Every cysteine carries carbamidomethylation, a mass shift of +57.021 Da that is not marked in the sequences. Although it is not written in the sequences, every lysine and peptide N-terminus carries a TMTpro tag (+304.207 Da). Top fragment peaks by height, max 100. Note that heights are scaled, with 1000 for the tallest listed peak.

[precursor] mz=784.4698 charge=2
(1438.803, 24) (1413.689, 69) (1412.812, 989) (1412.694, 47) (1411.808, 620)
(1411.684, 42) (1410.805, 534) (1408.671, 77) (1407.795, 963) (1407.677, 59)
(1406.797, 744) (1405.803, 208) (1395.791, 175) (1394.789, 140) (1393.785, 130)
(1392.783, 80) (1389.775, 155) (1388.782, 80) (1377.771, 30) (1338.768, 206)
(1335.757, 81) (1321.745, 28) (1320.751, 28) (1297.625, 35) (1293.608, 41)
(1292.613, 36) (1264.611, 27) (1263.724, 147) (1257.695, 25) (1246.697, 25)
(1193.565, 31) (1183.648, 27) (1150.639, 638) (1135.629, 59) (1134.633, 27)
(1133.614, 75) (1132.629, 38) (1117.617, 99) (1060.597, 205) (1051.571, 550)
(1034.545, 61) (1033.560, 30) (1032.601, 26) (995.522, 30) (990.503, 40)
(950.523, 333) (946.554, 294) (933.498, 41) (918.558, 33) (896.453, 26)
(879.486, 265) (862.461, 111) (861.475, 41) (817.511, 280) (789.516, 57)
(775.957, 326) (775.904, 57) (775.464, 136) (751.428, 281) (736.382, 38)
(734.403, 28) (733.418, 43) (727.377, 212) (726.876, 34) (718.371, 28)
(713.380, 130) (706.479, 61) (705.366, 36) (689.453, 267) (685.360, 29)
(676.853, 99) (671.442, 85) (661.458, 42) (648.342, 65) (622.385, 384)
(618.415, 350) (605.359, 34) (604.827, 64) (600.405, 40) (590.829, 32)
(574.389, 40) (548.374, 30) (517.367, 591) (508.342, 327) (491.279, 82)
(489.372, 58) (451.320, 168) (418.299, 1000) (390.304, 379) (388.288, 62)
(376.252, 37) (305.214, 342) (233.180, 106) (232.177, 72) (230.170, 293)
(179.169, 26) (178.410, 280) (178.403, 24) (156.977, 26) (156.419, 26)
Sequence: IVTAQENGK
Conf.: secure
Other contenders: -
Chemical formula: C56[13C]14H120N14[15N]4O21 | Monoisotopic mass: 1566.9227 Da | Error: +1.5 ppm | Intensity explained: 50% | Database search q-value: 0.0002 | Protein: WD repeat-containing protein 44 (WDR44, Q5JSH3) | Protein's organism: Homo sapiens | Precursor neutral mass: 1566.925 Da | Residues whose order the peaks leave open: none
Assigned peaks:
ion	m/z
tag ion	305.214
a1+	390.304
b1+	418.299
y1+	451.320
a2+	489.372
y2+	508.342
b2+	517.367
b3-H2O+	600.405
y3-NH3+	605.359
b3+	618.415
y3+	622.385
a4+	661.458
b4-H2O+	671.442
b4+	689.453
y4-H2O+	733.418
y4-NH3+	734.403
y4+	751.428
precursor-H2O++	775.464
precursor-NH3++	775.957
a5+	789.516
b5+	817.511
y5-H2O+	861.475
y5-NH3+	862.461
y5+	879.486
a6+	918.558
y6-NH3+	933.498
b6+	946.554
y6+	950.523
a7+	1032.601
y7-H2O+	1033.560
y7-NH3+	1034.545
y7+	1051.571
b7+	1060.597
b8+	1117.617
y8-H2O+	1132.629
y8-NH3+	1133.614
y8+	1150.639

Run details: Species sampled: Homo sapiens. Sample details: strain: HCT116; material: cell lysate; extract: soluble fraction after 48-58 °C heat gradient; multiplexed treatments: water control, O-acetyl-ADP-ribose, ADP-ribose, nicotinamide, NAD, AMP (1 mM each). Proteins were proteolysed with trypsin. Instrument: Orbitrap Fusion Lumos (fragmentation by HCD).